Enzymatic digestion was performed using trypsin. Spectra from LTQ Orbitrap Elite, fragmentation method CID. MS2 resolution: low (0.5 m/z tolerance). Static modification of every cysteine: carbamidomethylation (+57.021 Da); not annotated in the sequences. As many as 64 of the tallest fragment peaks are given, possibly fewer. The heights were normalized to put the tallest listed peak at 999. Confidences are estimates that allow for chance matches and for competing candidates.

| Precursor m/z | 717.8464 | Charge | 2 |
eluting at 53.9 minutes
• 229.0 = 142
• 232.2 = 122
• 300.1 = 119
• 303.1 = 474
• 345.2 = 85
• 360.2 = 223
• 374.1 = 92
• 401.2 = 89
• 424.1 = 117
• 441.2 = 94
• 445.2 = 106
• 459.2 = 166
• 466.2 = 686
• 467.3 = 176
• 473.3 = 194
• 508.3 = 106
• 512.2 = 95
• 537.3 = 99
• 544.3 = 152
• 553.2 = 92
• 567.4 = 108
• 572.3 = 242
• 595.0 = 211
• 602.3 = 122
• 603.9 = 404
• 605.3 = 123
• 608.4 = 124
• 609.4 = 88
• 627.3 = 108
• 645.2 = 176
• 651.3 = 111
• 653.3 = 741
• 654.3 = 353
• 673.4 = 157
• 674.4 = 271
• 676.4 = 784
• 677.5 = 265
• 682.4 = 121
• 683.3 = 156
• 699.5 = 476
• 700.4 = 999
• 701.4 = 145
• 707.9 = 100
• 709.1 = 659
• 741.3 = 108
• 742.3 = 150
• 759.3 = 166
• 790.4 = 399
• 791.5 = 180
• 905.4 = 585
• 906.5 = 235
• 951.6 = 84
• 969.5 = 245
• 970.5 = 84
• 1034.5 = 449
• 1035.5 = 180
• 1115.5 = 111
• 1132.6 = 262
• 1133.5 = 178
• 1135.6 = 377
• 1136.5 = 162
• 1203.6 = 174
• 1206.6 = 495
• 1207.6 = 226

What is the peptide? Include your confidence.
1. VEATEDNPLYAGR	confident, 99%

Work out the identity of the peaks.
y2 232.2
y3 303.1
y4 466.2
y6 676.4
y7 790.4
y8 905.4
y9 1034.5
y10 1135.6
y11 1206.6
y11^2+ 603.9
b2 229.0
b3 300.1
b4 401.2
b6 645.2
b7 759.3
b9 969.5
b10 1132.6
b11 1203.6
b5-18 512.2
b6-18 627.3
b7-18 741.3
b7-17 742.3
b9-18 951.6
b10-17 1115.5
precursor-18^2+ 709.1
y4 isotope 467.3
y6 isotope 677.5
y7 isotope 791.5
y8 isotope 906.5
b9 isotope 970.5
y9 isotope 1035.5
b10 isotope 1133.5
y10 isotope 1136.5
y11 isotope 1207.6

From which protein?
Phenylalanine--tRNA ligase beta subunit (pheT, A0A7V9Z493), residues 216 to 228.